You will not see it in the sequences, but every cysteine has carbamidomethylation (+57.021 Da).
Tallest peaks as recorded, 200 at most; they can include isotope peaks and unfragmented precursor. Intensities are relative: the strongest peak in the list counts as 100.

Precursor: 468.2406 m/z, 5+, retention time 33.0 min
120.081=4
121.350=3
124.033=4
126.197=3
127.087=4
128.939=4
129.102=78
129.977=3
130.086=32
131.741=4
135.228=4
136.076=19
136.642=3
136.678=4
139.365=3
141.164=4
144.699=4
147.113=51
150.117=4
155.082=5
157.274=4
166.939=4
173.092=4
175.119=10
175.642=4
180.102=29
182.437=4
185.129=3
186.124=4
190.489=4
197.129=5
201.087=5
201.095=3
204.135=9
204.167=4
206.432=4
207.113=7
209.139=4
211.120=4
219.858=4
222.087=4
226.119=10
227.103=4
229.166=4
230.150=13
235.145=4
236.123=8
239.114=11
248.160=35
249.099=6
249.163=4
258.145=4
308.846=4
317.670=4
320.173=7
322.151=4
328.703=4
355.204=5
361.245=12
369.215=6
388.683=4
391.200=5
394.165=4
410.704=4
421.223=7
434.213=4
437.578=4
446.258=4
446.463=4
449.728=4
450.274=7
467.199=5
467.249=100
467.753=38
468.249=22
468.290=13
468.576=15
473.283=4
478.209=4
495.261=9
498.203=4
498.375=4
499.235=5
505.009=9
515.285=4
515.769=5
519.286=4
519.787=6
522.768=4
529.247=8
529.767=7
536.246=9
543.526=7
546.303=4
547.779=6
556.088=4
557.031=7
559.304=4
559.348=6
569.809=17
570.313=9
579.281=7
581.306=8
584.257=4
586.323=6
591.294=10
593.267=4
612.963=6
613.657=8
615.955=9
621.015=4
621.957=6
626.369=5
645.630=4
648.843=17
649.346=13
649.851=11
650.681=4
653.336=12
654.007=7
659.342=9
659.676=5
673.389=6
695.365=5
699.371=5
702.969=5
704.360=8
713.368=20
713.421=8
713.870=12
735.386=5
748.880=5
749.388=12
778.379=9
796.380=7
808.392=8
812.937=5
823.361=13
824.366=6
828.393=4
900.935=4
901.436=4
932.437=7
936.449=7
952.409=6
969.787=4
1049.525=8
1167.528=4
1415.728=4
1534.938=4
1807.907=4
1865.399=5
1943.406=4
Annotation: 147.113 [y1 +K] | 248.160 [y2 +T] | 361.245 [y3 +L] | 519.286 [y8²⁺] | 569.809 [y9²⁺ +T] | 648.843 [y11²⁺ +GT] | 713.368 [y12²⁺ +E] | 748.880 [y13²⁺ +A] | 812.937 [y14²⁺ +K] | 613.657 [y16³⁺ +VD] | 659.342 [y17³⁺ +H] | 499.235 [b4] | 434.213 [b12³⁺] | 932.437 [b16²⁺] | 621.957 [b16³⁺] | 129.102 [y1-H2O] | 130.086 [y1-NH3] | 230.150 [y2-H2O] | 704.360 [y12-H2O²⁺] | 197.129 [b2-CH4SO] | 591.294 [b11-H2O²⁺] | 421.223 [TYR internal] | 536.246 [TYRD internal] | 136.076 [immonium Y] | 249.163 [y2+i] | 570.313 [y9²⁺+i] | 649.346 [y11²⁺+i] | 649.851 [y11²⁺+2i] | 659.676 [y17³⁺+i] | 713.870 [y12²⁺+i]
First choice: LM(+15.99)THVDKAEGTTYRDELLTK
Probability: 99%
Modifications: oxidation on M2
Elemental formula: C100H165N27O35S
Monoisotopic mass: 2336.1682 Da
Error: -0.7 ppm
Share of listed intensity explained: 34%
Bond coverage: 12 of 19
Order taken from the database: L1-T3, V5-D6, G10-T11, Y13-E16

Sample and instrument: Sample species: Homo sapiens. Recorded for this sample: clinical group: histologically normal; time: fetal; material: ovary; extract: basic reversed-phase peptide fractionation; method: basic reversed-phase fractionation, LTQ Orbitrap Elite; fraction: 07. The protease here was trypsin. Fragmentation was carried out by HCD.